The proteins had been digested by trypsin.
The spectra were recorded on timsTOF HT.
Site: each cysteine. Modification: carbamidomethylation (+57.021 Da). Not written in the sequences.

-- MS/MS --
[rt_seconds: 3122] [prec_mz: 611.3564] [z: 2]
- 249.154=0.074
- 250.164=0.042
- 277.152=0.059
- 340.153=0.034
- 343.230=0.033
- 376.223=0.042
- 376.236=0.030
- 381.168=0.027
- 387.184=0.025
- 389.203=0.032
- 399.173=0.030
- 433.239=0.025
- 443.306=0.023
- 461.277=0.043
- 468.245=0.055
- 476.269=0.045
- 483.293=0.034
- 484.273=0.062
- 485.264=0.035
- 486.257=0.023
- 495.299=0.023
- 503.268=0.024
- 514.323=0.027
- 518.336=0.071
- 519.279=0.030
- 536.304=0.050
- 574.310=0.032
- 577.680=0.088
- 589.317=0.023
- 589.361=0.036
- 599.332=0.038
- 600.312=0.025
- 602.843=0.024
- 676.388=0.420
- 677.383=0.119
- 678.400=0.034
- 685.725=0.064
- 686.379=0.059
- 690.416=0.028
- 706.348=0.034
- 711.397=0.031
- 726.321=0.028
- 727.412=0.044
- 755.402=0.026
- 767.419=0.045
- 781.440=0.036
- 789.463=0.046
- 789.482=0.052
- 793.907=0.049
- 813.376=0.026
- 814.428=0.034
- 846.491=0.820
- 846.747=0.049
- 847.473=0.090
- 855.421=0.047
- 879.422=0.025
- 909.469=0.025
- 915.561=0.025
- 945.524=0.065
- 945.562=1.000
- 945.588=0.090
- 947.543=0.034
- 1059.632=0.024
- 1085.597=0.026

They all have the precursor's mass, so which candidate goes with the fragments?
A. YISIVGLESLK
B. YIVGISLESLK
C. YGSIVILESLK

Candidate B: YIVGISLESLK. The number of matched b and y ions is 4 for A, 9 for B and 2 for C.

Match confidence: firm
Fragment ions: y9 = 945.562, y8 = 846.491, y6 = 676.388, b2 = 277.152, y7 = 789.463, y4 = 476.269, b3 = 376.223, y5 = 589.361, b4 = 433.239, prec-NH3²⁺ = 602.843